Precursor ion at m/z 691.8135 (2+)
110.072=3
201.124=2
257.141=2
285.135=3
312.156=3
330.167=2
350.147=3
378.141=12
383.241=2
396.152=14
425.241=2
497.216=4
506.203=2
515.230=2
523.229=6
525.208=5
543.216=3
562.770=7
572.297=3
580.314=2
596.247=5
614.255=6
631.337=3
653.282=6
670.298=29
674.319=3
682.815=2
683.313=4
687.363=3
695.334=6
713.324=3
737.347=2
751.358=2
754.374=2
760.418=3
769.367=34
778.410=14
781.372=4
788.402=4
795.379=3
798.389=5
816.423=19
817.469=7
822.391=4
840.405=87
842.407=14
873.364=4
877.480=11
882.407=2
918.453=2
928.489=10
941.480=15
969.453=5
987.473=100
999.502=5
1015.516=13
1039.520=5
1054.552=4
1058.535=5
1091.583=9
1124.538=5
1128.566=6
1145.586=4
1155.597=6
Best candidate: EEHFAVFSTC[Carbamidomethyl]R, near certain, 99%
Explained intensity: 60%
Bond coverage: 6 of 10
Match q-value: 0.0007
Organism: Toxoplasma gondii
Matched peaks: 110.07: imm. H, 257.14: internal-HF-28, 285.14: internal-HF, 378.14: b3-18, 396.15: b3, 506.20: y4-17, 523.23: y4, 525.21: b4-18, 543.22: b4, 562.77: y9^2+, 596.25: b5-18, 614.26: b5, 670.30: y5, 713.32: b6, 751.36: y6-18, 769.37: y6, 822.39: y7-18, 840.41: y7, 969.45: y8-18, 987.47: y8, 1124.54: y9

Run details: Species listed for the study: Homo sapiens and Toxoplasma gondii RH. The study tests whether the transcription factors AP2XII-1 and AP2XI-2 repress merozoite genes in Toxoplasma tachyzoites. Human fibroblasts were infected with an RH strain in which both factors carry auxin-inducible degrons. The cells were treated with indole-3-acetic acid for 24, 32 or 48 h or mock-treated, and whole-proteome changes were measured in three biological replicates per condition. The sample: strain: RH AP2XII-1 mAID / AP2XI-2 mAID; material: infected human foreskin fibroblast cells; genotype: AP2XII-1 and AP2XI-2 conditional double knockdown (auxin-inducible degron); treatment: indole-3-acetic acid (AP2 depletion); time: 48 h; medium: DMEM with 10% fetal bovine serum. Peptides were produced with trypsin as the protease. Data acquired on Q Exactive HF.